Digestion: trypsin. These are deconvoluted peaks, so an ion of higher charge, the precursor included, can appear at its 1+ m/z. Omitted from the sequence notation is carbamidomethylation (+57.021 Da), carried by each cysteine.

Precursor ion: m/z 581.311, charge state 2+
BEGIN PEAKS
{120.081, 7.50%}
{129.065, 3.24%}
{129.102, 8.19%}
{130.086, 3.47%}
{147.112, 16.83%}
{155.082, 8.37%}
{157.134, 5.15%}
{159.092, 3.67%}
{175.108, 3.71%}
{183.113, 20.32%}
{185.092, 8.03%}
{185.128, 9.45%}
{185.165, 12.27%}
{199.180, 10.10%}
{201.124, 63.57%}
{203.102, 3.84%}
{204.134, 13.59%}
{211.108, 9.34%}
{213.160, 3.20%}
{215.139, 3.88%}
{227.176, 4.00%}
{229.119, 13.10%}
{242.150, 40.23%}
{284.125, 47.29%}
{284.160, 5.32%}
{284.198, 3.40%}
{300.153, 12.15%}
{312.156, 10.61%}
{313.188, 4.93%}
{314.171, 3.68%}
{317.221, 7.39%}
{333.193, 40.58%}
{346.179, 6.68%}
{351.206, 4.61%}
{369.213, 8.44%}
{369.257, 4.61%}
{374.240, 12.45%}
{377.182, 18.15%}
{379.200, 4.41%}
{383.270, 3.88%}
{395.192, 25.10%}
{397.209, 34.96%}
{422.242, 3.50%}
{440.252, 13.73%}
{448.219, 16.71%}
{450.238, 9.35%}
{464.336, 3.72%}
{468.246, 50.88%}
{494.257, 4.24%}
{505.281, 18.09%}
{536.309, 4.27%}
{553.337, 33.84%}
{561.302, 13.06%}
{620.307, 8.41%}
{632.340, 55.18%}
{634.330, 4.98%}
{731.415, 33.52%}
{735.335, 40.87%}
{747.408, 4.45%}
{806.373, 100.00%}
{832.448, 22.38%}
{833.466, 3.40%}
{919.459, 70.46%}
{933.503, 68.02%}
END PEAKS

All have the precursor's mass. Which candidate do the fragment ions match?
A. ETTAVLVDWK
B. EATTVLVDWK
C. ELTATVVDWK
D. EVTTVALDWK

The answer is EVTTVALDWK, option D.

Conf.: 99%
Fragment matches:
ion	m/z
y8	933.503
a2	201.124
y5	632.340
y2	333.193
y6	731.415
y7	832.448
y1	147.112
y3	448.219
b2	229.119
y4	561.302
int ALD	300.153
b3-18	312.156
b2-18	211.108
y1-18	129.102
imm W	159.092
y1-17	130.086
int VAL	284.198